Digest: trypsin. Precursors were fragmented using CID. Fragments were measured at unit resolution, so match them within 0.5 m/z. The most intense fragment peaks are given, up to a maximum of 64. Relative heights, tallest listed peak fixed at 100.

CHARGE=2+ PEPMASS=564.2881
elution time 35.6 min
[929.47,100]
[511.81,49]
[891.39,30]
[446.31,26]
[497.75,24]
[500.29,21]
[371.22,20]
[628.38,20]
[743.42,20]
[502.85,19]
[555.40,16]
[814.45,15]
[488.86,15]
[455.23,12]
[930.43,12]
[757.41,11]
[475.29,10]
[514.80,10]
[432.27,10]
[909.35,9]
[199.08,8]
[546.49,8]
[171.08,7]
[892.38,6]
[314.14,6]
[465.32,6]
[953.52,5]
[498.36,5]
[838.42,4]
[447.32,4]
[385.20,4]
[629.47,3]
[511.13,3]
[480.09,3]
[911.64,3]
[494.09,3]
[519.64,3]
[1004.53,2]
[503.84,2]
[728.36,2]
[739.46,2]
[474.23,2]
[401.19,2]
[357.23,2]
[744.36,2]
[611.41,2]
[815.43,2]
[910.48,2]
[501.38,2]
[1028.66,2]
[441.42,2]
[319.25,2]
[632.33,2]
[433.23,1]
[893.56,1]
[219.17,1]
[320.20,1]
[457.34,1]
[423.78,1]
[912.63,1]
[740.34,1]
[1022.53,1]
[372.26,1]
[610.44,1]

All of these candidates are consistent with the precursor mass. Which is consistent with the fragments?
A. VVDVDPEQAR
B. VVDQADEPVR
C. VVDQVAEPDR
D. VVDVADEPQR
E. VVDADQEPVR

Option E, VVDADQEPVR. Matching the b and y ions to the spectrum gives 9 for A, 12 for B, 9 for C, 9 for D and 14 for E.

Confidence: 99%
Annotated peaks: 171.08 is a2; 199.08 is b2; 314.14 is b3; 371.22 is y3; 372.26 is y3 isotope; 385.20 is b4; 465.32 is y8(2+); 500.29 is y4 or b5; 514.80 is y9(2+); 555.40 is prec-18(2+); 628.38 is y5; 629.47 is y5 isotope; 739.46 is b7-18; 743.42 is y6; 744.36 is y6 isotope; 757.41 is b7; 814.45 is y7; 815.43 is y7 isotope; 929.47 is y8; 930.43 is y8 isotope; 953.52 is b9